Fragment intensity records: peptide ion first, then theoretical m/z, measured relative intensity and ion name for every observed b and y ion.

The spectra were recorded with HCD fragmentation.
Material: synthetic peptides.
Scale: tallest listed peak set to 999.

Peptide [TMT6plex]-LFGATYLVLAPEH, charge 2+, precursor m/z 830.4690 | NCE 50
(156.077 999) = y1+
(285.119 80) = y2+
(343.254 370) = b1+
(382.172 50) = y3+
(490.323 140) = b2+
(547.344 210) = b3+
(618.381 250) = b4+
(719.429 240) = b5+
(882.492 70) = b6+
(995.576 20) = b7+

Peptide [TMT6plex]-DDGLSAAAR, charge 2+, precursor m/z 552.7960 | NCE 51
(175.119 999) = y1+
(246.156 80) = y2+
(317.193 50) = y3+
(345.197 190) = b1+
(388.230 120) = y4+
(460.224 380) = b2+
(475.262 70) = y5+
(517.246 589) = b3+
(630.330 400) = b4+
(645.368 280) = y7+
(717.362 400) = b5+
(760.395 170) = y8+
(788.399 120) = b6+
(859.436 20) = b7+

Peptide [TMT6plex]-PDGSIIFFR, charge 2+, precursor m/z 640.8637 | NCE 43
(175.119 999) = y1+
(322.187 170) = y2+
(442.250 509) = b2+
(469.256 120) = y3+
(499.271 100) = b3+
(582.340 100) = y4+
(586.303 719) = b4+
(695.424 40) = y5+
(699.387 769) = b5+
(782.456 40) = y6+
(812.472 390) = b6+
(839.477 749) = y7+
(954.504 60) = y8+
(959.540 80) = b7+

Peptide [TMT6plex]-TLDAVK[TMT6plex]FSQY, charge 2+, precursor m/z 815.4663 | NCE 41
(182.081 10) = y1+
(331.218 300) = b1+
(444.302 130) = b2+
(543.850 140) = b6++
(559.329 999) = b3+
(617.384 50) = b7++
(630.366 529) = b4+
(660.900 50) = b8++
(724.929 20) = b9++
(729.434 310) = b5+
(901.498 120) = y5+
(1000.567 40) = y6+
(1071.604 70) = y7+
(1186.631 30) = y8+
(1299.715 20) = y9+

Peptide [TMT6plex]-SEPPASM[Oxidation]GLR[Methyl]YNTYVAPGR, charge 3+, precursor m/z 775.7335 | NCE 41
(175.119 420) = y1+
(232.140 30) = y2+
(317.202 400) = b1+
(329.193 410) = y3+
(400.230 260) = y4+
(446.245 999) = b2+
(499.299 130) = y5+
(543.298 280) = b3+
(605.820 40) = y10++
(662.362 240) = y6+
(690.873 150) = y12++
(711.387 160) = b5+
(763.410 150) = y7+
(798.419 120) = b6+
(832.419 40) = b13++
(843.425 40) = y15++
(877.453 190) = y8+
(1040.516 230) = y9+

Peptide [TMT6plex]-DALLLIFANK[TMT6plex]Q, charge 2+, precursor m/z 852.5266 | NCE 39
(147.076 10) = y1+
(345.197 539) = b1+
(416.234 739) = b2+
(504.334 210) = y2+
(529.318 949) = b3+
(618.377 230) = y3+
(642.402 999) = b4+
(689.414 260) = y4+
(755.486 749) = b5+
(779.492 60) = b10++
(836.483 380) = y5+
(868.570 330) = b6+
(949.567 230) = y6+
(1015.639 110) = b7+
(1062.651 190) = y7+
(1086.676 50) = b8+
(1175.735 100) = y8+
(1200.719 20) = b9+
(1288.819 30) = y9+
(1359.856 40) = y10+

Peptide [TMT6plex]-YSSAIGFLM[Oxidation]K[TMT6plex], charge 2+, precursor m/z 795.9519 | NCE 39
(376.276 659) = y1+
(393.234 619) = b1+
(480.266 390) = b2+
(523.311 100) = y2+
(567.298 500) = b3+
(636.395 70) = y3+
(638.335 999) = b4+
(751.419 579) = b5+
(783.464 20) = y4+
(808.440 519) = b6+
(840.485 90) = y5+
(953.569 30) = y6+
(955.509 470) = b7+
(1024.606 20) = y7+
(1068.593 270) = b8+
(1198.670 30) = y9+